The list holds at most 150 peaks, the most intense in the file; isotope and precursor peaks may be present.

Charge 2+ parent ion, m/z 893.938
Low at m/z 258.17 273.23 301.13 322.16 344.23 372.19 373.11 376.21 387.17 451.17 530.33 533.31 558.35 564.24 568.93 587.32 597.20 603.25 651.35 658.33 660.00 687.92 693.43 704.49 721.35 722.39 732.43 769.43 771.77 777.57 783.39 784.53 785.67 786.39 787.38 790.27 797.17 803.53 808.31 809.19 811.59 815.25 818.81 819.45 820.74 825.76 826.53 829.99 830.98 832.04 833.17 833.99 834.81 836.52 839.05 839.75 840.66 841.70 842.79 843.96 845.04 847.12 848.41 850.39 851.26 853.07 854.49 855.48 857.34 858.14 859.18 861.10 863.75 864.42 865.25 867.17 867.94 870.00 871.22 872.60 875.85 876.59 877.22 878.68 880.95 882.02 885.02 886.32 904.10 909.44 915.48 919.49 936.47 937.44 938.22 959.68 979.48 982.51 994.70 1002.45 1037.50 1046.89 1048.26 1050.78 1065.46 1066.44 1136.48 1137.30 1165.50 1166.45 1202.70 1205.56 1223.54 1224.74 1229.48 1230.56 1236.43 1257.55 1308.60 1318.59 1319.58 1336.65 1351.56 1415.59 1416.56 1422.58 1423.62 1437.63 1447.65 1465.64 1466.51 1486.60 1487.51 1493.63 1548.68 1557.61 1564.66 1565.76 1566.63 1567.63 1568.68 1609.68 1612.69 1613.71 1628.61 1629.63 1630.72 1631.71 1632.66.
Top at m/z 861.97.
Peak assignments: 1465.64 is b11 | 1466.51 is b11 isotope
Potential peptides:
* (+229.16)-AAWYSEQASIEM(+15.99)R	90%
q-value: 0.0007
From protein: C-terminal-binding protein 1 (CTBP1, Q13363)
Species: Homo sapiens
Peptide ends: one end was not made by the enzyme
Stretches of unproven order: A1-E11, M12-R13

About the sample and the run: Source organism: Homo sapiens. The protease used was trypsin. Instrument and fragmentation method: Orbitrap Fusion Lumos, CID. MS2 resolution: low (0.5 m/z tolerance).